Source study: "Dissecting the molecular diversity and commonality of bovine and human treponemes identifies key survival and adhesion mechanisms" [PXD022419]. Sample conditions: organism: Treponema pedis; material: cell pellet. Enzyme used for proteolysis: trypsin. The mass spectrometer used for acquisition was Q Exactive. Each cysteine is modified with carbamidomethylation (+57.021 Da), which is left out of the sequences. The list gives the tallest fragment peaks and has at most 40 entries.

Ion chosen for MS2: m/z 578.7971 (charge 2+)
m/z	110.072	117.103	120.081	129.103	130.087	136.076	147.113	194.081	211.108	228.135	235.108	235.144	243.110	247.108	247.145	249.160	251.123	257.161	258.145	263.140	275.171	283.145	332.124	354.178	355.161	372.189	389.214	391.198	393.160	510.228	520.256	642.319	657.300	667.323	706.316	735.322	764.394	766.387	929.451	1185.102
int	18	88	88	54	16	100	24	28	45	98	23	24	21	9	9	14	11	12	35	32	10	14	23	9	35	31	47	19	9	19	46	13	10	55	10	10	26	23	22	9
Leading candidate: VQYVFMNQK (99%)
Mods: none | Calculated mass: 1155.5747 Da | Mass error: +4.3 ppm | Protein: Solute-binding family 5 protein (TPE_0986, S5ZLM5) | Precursor neutral mass: 1155.580 Da
Assignments: 120.081 -> F immonium, 129.103 -> y1-H2O, 130.087 -> y1-NH3, 136.076 -> Y immonium, 147.113 -> y1, 211.108 -> b2-NH3, 228.135 -> b2, 235.144 -> int YV-CO, 243.110 -> int NQ, 247.145 -> int VF, 257.161 -> y2-H2O, 258.145 -> y2-NH3, 263.140 -> int YV, 275.171 -> y2, 372.189 -> y3-NH3, 389.214 -> y3, 391.198 -> b3, 393.160 -> int FMN, 520.256 -> y4, 667.323 -> y5, 766.387 -> y6, 929.451 -> y7